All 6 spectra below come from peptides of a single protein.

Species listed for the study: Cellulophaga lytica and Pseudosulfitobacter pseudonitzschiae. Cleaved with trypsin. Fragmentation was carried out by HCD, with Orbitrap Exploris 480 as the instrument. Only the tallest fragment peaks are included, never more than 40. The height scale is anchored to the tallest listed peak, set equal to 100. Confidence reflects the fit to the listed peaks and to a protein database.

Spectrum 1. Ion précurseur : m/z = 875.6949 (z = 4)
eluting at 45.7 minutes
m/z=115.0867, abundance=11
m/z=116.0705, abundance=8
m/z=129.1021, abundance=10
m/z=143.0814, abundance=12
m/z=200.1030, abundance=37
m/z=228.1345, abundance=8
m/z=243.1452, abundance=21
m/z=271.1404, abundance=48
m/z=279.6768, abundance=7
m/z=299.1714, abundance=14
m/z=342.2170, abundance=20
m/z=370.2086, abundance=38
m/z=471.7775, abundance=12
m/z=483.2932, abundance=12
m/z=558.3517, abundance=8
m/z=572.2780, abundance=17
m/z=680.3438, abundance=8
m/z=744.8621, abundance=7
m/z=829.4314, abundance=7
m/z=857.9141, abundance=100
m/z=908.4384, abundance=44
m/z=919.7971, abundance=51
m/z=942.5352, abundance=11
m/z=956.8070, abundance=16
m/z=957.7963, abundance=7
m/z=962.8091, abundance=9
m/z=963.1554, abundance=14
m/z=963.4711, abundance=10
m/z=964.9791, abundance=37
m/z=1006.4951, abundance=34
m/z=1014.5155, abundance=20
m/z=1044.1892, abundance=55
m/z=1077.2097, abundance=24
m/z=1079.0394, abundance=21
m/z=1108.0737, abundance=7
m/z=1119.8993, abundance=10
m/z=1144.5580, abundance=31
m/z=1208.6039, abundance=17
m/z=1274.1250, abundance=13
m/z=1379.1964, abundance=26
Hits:
  AAGAVIMEPIMKMEVLTPEENMGDIVGDLNRR, 99%
Ion assignments:
a2+	115.09
b2+	143.08
b3+	200.10
internal LN	228.13
a4+	243.15
b4+	271.14
y4++	279.68
internal AGAV	299.17
a5+	342.22
b5+	370.21
y8++	471.78
b6+	483.29
y4+	558.35
y15+++	572.28
y12++	680.34
y13++	744.86
y15++	857.91
y16++	908.44
y24+++	919.80
y25+++	962.81
y17++	964.98
y26+++	1006.50
y18++	1014.52
y27+++	1044.19
y28+++	1077.21
y19++	1079.04
y30+++	1119.90
y20++	1144.56
y21++	1208.60
y22++	1274.13
y24++	1379.20

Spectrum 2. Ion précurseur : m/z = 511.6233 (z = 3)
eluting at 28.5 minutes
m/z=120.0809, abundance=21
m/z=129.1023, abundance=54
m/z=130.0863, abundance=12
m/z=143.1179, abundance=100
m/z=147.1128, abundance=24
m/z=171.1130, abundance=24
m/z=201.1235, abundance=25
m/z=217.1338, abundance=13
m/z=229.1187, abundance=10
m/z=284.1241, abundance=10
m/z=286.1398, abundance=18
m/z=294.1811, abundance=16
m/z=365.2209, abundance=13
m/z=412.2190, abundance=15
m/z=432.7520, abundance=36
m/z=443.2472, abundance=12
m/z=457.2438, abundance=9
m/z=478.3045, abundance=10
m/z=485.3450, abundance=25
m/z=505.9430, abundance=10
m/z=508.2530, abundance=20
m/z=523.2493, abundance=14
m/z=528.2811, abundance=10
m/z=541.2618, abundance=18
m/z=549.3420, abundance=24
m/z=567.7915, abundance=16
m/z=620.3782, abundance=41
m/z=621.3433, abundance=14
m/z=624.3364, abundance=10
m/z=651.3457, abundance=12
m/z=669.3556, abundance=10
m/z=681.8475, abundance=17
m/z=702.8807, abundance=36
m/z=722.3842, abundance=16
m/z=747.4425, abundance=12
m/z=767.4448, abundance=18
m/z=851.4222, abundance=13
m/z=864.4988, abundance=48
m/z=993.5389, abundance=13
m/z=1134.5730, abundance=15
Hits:
  KPDAKEPFAALAFK, 99%
Ion assignments:
F immonium	120.08
y1-H2O+	129.10
y1-NH3+	130.09
y1+	147.11
internal PDA	284.12
y2+	294.18
y3+	365.22
b4+	412.22
y8++	432.75
b8++	457.24
y4+	478.30
parent-NH3+++	505.94
b10++	528.28
internal PDAKE	541.26
y5+	549.34
y6+	620.38
b6-H2O+	651.35
b6+	669.36
y13++	702.88
y7+	767.44
y8+	864.50
y9+	993.54
Probable co-eluting peptide: GIDLGSNEFDPIKK/3 at m/z 511.60, with b2+ 171.11, b3+ 286.14, y4+ 485.35, y6+ 747.44, y10+ 1134.57

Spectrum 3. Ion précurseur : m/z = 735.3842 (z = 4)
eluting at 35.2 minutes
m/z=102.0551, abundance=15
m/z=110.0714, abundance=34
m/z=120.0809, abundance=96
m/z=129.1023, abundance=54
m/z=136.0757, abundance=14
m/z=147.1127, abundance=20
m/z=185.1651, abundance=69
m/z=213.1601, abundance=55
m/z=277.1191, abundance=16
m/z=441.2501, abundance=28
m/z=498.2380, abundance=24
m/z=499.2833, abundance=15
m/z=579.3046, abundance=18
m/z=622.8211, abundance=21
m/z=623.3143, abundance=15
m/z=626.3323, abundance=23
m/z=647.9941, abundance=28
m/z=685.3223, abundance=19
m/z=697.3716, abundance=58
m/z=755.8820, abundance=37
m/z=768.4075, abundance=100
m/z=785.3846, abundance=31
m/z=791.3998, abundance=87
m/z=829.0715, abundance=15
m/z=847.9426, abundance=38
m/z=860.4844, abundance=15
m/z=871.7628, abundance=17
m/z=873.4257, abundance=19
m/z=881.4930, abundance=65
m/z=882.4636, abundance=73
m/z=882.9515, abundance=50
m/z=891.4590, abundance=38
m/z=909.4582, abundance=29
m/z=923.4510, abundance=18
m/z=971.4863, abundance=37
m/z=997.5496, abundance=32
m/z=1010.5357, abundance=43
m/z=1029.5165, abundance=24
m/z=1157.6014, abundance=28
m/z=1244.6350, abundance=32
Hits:
  IVLKDGSFHPVDSDALSFELAAKMGYK, 99%
Ion assignments:
E immonium	102.06
H immonium	110.07
F immonium	120.08
y1-H2O+	129.10
Y immonium	136.08
y1+	147.11
a2+	185.17
b2+	213.16
internal FE	277.12
y8++	441.25
y4+	498.24
y10++	579.30
y11++	622.82
y5+	626.33
y18+++	647.99
y6+	697.37
b14++	755.88
y7+	768.41
b15++	791.40
b16++	847.94
b8+	860.48
y24+++	871.76
y16++	873.43
y8+	881.49
b17-NH3++	882.95
b17++	891.46
y25+++	909.46
y18++	971.49
b9+	997.55
y9+	1010.54
b19++	1029.52
y10+	1157.60
y11+	1244.64

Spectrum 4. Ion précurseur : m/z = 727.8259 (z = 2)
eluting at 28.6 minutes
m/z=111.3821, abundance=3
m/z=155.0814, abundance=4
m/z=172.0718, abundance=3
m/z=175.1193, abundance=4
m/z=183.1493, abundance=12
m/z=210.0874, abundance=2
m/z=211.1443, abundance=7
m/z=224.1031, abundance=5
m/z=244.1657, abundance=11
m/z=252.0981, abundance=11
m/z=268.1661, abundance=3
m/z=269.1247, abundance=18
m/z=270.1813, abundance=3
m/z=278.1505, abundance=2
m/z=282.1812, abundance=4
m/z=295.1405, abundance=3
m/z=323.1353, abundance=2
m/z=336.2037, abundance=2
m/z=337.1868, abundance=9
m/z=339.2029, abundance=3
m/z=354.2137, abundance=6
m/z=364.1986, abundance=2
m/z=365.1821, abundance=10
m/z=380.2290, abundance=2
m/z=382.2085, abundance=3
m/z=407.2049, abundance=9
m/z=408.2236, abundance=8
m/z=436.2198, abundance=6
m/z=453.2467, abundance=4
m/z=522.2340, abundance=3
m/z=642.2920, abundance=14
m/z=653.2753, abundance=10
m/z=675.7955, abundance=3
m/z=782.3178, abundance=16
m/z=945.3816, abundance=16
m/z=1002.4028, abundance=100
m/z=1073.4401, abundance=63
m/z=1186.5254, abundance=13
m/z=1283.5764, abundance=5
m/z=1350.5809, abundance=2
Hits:
  NGPLAGYEMDTMR, 99%
Ion assignments:
internal GP	155.08
b2+	172.07
y1+	175.12
internal PL-CO	183.15
internal PL	211.14
b3-NH3+	252.10
internal GPL	268.17
b3+	269.12
internal PLA	282.18
internal GPLA	339.20
a4+	354.21
b4-H2O+	364.20
b4-NH3+	365.18
b4+	382.21
y3+	407.20
b5-NH3+	436.22
b5+	453.25
y4+	522.23
y11++	642.29
y5+	653.28
y6+	782.32
y7+	945.38
y8+	1002.40
y9+	1073.44
y10+	1186.53
y11+	1283.58

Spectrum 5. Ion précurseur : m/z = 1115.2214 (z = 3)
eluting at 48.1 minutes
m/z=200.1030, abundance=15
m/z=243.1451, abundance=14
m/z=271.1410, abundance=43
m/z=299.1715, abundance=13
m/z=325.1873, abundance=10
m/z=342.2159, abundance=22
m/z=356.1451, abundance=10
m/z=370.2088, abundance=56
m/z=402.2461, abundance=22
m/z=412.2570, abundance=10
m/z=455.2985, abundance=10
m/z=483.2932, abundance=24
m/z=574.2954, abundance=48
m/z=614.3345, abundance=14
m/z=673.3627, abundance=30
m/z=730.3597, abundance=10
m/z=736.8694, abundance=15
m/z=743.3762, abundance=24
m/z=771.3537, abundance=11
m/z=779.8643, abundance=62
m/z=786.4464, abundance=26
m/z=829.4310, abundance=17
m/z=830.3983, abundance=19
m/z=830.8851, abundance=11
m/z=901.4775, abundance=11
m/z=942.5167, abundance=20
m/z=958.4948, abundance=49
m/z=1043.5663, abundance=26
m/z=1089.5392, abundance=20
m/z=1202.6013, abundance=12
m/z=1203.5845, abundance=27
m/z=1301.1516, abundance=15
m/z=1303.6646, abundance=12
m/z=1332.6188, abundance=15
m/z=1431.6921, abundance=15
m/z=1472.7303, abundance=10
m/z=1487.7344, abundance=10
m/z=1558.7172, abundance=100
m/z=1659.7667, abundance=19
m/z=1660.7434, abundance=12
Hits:
  AAGAVIMEPIMKMEVLTPEENMGDIVGDLNR, 99%
Ion assignments:
b3+	200.10
a4+	243.15
b4+	271.14
internal AGAV	299.17
a5+	342.22
internal PEE	356.15
b5+	370.21
y3+	402.25
a6+	455.30
b6+	483.29
y5+	574.30
b7+	614.33
y6+	673.36
internal PIMKME	730.36
b14++	736.87
b8+	743.38
y14-NH3++	771.35
y14++	779.86
y7+	786.45
y8+	901.48
y9+	958.49
y10+	1089.54
y11+	1203.58
y23++	1301.15
y12+	1332.62
b14+	1472.73
y26++	1487.73
y14+	1558.72
y15+	1659.77

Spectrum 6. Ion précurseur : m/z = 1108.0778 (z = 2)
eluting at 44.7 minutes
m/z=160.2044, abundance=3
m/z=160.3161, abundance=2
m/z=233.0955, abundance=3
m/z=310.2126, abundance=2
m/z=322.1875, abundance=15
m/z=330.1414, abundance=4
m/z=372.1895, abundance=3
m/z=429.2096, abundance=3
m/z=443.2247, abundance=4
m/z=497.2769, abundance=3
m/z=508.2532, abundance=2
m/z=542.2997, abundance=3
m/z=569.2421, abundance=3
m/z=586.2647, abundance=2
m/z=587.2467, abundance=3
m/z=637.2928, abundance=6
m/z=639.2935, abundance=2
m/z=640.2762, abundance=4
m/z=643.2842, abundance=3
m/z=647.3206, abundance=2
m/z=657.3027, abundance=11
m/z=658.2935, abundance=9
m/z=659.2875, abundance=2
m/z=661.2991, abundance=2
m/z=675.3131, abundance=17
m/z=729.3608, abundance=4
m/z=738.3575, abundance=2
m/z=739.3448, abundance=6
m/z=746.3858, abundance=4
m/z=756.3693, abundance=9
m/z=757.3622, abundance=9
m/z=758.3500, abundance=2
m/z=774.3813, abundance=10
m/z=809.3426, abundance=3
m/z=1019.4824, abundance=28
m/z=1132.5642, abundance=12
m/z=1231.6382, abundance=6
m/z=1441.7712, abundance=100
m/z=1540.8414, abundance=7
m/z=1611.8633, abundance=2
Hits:
  TMLGSNAVPIVLPIGDEADFR, 99%
Ion assignments:
b2+	233.10
internal VPI	310.21
y2+	322.19
internal GSNA	330.14
internal LGSN	372.19
y4+	508.25
b6-H2O+	586.26
b6-NH3+	587.25
y5+	637.29
a7+	647.32
b7-H2O+	657.30
b7-NH3+	658.29
b7+	675.31
a8+	746.39
b8-H2O+	756.37
b8-NH3+	757.36
b8+	774.38
y7+	809.34
y9+	1019.48
y10+	1132.56
y11+	1231.64
y13+	1441.77
y14+	1540.84
y15+	1611.86

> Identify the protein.
Elongation factor G (fusA, F0REZ0, Cellulophaga lytica).

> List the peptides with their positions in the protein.
TMLGSNAVPIVLPIGDEADFR (164-184), KPDAKEPFAALAFK (314-327), NGPLAGYEMDTMR (566-578), IVLKDGSFHPVDSDALSFELAAKMGYK (579-605), AAGAVIMEPIMKMEVLTPEENMGDIVGDLNR (610-640), AAGAVIMEPIMKMEVLTPEENMGDIVGDLNRR (610-641).

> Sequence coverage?
Together they cover 107 out of 710 residues (15%).